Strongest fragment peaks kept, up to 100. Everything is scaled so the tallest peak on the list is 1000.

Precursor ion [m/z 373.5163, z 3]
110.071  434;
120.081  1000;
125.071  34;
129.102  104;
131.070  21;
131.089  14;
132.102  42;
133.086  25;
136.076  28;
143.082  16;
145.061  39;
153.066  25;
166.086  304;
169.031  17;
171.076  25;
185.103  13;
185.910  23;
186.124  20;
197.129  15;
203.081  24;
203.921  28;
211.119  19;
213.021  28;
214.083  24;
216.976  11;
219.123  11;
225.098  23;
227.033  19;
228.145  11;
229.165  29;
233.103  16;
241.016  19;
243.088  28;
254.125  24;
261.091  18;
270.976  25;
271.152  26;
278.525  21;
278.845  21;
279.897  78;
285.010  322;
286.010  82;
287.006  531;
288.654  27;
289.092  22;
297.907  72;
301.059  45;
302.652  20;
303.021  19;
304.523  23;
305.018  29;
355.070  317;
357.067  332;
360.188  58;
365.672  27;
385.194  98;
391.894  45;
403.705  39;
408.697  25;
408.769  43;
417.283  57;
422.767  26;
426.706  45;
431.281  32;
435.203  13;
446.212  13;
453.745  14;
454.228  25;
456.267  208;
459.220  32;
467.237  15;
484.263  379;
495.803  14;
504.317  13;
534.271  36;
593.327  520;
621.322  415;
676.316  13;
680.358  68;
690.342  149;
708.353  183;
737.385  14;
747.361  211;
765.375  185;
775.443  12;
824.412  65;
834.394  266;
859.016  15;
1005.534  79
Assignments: 166.086 y(1)+ +F, 271.152 b(2)+ +NR, 385.194 b(3)+ +N, 484.263 b(4)+ +V, 621.322 b(5)+ +H, 708.353 b(6)+ +S, 765.375 b(7)+ +G, 426.706 b(8)++ +S, 254.125 b(2)-NH3+, 467.237 b(4)-NH3+, 302.652 b(5)-NH3++, 690.342 b(6)-H2O+, 747.361 b(7)-H2O+, 834.394 b(8)-H2O+, 456.267 a(4)+, 593.327 a(5)+, 680.358 a(6)+, 737.385 a(7)+, 145.061 internal-SG, 225.098 internal-HS, 110.071 imm. H, 120.081 imm. F
Top hit: NRNVHSGSTF
Assignment confidence: 0.99
Formula: C46H71N17O16
Mass error: +0.5 ppm
Share of listed intensity explained: 58%
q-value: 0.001
Protein's organism: Homo sapiens
Observed mass: 1117.527 Da

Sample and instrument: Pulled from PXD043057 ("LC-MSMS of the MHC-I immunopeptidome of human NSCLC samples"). This one is from Homo sapiens. Experimental condition: material: lung tumor tissue; clinical group: non-small cell lung carcinoma; extract: MHC class I immunoprecipitation (W6/32), eluted peptides. Keep in mind that nobody digested this sample with a protease before measuring it. What were the spectra measured on? orbitrap.